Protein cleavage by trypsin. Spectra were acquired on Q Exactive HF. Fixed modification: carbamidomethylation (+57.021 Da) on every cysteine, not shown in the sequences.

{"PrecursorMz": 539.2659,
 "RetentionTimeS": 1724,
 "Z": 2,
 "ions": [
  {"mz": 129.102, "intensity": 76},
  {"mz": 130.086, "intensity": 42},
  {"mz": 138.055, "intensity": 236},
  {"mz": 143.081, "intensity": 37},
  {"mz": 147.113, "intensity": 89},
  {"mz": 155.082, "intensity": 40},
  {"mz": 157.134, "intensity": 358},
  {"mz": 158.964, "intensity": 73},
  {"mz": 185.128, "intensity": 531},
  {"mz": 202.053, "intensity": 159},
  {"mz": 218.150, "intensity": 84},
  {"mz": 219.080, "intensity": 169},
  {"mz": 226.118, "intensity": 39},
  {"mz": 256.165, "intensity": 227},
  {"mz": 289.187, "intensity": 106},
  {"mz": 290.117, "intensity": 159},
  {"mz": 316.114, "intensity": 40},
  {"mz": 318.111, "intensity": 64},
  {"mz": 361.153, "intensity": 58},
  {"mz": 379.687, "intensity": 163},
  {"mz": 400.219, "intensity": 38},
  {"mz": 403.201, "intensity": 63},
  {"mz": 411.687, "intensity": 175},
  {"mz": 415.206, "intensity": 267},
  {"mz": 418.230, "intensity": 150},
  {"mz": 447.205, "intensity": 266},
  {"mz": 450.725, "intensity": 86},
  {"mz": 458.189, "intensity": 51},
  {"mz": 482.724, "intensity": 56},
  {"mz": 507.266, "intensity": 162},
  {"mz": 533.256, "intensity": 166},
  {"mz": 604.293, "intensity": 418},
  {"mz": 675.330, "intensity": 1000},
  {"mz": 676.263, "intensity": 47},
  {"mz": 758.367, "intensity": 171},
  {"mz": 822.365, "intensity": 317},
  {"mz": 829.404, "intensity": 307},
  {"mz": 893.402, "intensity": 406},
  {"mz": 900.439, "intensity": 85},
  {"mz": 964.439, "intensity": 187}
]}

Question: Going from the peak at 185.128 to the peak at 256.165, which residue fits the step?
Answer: A gap of 71.037 fits alanine (A), residue mass 71.037.

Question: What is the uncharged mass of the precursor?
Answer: 1076.517 Da, found by subtracting 1.00728 from the m/z and multiplying the difference by 2.

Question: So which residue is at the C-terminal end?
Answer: K, that is, lysine.

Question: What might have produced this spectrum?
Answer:
#1 LAAM(+15.99)AADEAAK (confidence 99%)

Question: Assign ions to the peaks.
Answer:
147.113 → y1
218.150 → y2
289.187 → y3
418.230 → y4
533.256 → y5
604.293 → y6
675.330 → y7
822.365 → y8
411.687 → y8^2
893.402 → y9
447.205 → y9^2
964.439 → y10
482.724 → y10^2
185.128 → b2
256.165 → b3
403.201 → b4
129.102 → y1-H2O
130.086 → y1-NH3
400.219 → y4-H2O
758.367 → y8-CH4SO
379.687 → y8-CH4SO^2
829.404 → y9-CH4SO
415.206 → y9-CH4SO^2
900.439 → y10-CH4SO
450.725 → y10-CH4SO^2
157.134 → a2
507.266 → p-CH4SO^2
143.081 → int(AA)
219.080 → int(AM(+15.99))
290.117 → int(AAM(+15.99))
316.114 → int(ADE)
361.153 → int(AAM(+15.99)A)

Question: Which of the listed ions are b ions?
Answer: b2, b3 and b4.

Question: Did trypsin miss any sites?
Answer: None present.

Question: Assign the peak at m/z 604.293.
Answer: mz=604.293; ion=y6; description=the last 6 residues (ADEAAK), charge 1+